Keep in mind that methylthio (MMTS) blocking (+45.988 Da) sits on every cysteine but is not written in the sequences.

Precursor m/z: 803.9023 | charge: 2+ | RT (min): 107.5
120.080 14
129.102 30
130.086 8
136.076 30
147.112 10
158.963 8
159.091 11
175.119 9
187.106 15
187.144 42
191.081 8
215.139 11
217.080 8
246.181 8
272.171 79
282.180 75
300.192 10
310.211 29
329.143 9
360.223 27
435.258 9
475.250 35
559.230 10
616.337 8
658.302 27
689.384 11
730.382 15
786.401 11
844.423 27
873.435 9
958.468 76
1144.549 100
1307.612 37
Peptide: VSLYWNNNSSGIPR [99%]
PTMs: none; Mass error: +0.1 ppm; Bonds covered: 9 of 13; Observed mass: 1605.790 Da
Fragment assignments:
mz,ion
136.076,immonium Y
159.091,immonium W
175.119,y1
187.106,b2
272.171,y2
282.180,b3-H2O
300.192,b3
616.337,y6
730.382,y7
844.423,y8
958.468,y9
1144.549,y10
1307.612,y11

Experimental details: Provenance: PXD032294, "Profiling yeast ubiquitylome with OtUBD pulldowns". The origin of the sample is Saccharomyces cerevisiae. Recorded for this sample: material: whole cell lysate, affinity pulldown eluate; medium: YPD; time: mid-exponential phase. Digestion was done with trypsin. Which instrument? Q Exactive.